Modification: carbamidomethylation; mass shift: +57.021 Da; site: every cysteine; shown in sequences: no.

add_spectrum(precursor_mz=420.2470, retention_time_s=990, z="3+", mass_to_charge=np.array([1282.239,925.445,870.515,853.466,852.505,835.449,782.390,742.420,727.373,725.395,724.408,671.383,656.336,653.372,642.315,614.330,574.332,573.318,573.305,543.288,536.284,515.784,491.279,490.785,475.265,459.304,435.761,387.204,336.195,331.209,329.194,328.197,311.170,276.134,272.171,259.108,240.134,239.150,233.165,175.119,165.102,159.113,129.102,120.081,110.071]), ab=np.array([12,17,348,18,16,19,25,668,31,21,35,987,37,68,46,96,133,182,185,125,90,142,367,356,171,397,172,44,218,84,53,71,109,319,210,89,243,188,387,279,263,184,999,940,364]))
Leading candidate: IFQKAPDGVRK (0.99)
Calculated mass: 1257.7194 Da
Mass error: -0.1 ppm
Protein match: Pre-mRNA-splicing factor ATP-dependent RNA helicase PRP16 (DHX38, Q92620)
Location: 790-800
Species: Homo sapiens
Neutral mass: 1257.719 Da
Ions assigned: 459.304 -> y4; 574.332 -> y5; 671.383 -> y6; 336.195 -> y6++; 742.420 -> y7; 870.515 -> y8; 435.761 -> y8++; 129.102 -> y1-H2O; 653.372 -> y6-H2O; 724.408 -> y7-H2O; 725.395 -> y7-NH3; 852.505 -> y8-H2O; 490.785 -> y9-H2O++; 491.279 -> y9-NH3++; 233.165 -> a2; 276.134 -> int(FQ); 328.197 -> int(QKA); 475.265 -> int(FQKA); 120.081 -> immonium F

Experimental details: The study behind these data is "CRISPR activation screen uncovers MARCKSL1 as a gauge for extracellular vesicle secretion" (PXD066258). Sample source (organism): Homo sapiens. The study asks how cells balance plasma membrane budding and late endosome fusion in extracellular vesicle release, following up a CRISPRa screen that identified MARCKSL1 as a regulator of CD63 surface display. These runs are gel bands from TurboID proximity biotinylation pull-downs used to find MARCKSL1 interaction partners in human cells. Enzyme used for proteolysis: trypsin. Fragmentation = HCD.